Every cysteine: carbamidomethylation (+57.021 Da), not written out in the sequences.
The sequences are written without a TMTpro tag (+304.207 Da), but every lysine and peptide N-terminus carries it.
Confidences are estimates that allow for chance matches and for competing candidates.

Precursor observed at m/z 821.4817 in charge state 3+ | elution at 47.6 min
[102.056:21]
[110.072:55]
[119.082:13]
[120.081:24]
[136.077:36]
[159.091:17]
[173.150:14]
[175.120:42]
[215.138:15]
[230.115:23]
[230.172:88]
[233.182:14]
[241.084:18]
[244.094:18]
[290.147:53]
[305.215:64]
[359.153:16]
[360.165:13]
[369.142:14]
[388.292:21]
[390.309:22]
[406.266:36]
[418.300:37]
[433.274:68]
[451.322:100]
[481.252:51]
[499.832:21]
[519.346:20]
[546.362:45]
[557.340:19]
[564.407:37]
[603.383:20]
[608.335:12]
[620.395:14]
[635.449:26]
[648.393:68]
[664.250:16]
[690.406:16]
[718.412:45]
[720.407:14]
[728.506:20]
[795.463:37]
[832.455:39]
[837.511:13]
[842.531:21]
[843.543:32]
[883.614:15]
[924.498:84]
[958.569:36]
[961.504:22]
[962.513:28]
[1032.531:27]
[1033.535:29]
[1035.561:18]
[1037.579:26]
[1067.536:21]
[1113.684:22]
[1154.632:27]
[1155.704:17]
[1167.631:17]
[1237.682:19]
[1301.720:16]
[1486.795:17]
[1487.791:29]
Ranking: {"TLEFELEALNDKK": "90%"}
Mods: only the fixed ones; Calculated mass: 2461.4250 Da; Error: -0.7 ppm; Intensity explained: 29%; Cleavages seen: 10 of 12; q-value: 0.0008; Protein match: Intersectin-1 (Itsn1, Q9Z0R4); Measured neutral mass: 2461.423 Da; Stretches of unproven order: E7-A8, L9-N10
Assignments:
m/z 102.056: Imm-E
m/z 120.081: Imm-F
m/z 305.215: tag ion
m/z 406.266: b1
m/z 451.322: y1
m/z 499.832: y3(2+)
m/z 519.346: b2
m/z 620.395: a3
m/z 648.393: b3
m/z 795.463: b4
m/z 883.614: y2
m/z 924.498: b5
m/z 1037.579: b6
m/z 1237.682: b8

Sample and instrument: The analysed material came from Mus musculus. Protease: trypsin. The instrument in this experiment was Orbitrap Fusion Lumos.